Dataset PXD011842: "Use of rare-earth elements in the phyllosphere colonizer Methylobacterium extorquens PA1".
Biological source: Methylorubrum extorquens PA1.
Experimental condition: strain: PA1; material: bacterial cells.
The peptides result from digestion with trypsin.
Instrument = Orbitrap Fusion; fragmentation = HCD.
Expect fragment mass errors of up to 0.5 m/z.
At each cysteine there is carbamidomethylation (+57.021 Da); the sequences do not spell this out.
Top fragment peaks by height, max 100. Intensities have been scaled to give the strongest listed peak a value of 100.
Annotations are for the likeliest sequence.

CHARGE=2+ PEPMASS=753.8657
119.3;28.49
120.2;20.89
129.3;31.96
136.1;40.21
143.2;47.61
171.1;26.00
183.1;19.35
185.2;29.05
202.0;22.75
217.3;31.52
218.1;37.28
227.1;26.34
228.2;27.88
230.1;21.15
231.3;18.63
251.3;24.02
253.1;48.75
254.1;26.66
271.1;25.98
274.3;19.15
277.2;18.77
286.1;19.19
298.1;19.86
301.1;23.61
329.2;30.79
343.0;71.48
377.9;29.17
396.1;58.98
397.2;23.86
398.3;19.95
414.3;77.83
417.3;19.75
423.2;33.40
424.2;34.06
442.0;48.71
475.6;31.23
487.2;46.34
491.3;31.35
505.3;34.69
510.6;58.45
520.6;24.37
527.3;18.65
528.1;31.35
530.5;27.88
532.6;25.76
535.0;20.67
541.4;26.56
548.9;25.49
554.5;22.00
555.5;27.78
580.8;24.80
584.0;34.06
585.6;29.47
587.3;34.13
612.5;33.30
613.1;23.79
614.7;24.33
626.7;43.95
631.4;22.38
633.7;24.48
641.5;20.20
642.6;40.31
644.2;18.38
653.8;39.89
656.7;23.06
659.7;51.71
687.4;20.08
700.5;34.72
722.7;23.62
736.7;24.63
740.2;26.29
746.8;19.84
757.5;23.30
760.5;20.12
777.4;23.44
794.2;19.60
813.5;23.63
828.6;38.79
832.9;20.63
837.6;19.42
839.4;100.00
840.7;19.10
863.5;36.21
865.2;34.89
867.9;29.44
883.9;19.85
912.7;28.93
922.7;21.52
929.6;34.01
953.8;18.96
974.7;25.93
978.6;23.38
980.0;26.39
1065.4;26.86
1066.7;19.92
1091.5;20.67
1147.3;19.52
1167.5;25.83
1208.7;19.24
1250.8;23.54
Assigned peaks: 136.1 imm. Y, 253.1 y2+, 343.0 b3+, 424.2 b4-H2O+, 442.0 b4+, 505.3 y4+, 527.3 a5+, 839.4 y7+ or b8+, 1065.4 y9+
Likeliest peptide: LDNVLLGNYHDYA
How sure: high
Competing matches: nothing close
Formula: C68H99N17O22 | Monoisotopic mass: 1505.7151 Da | Precursor error: +1.2 ppm | Bond coverage: 4 of 12 | Neutral mass: 1505.717 Da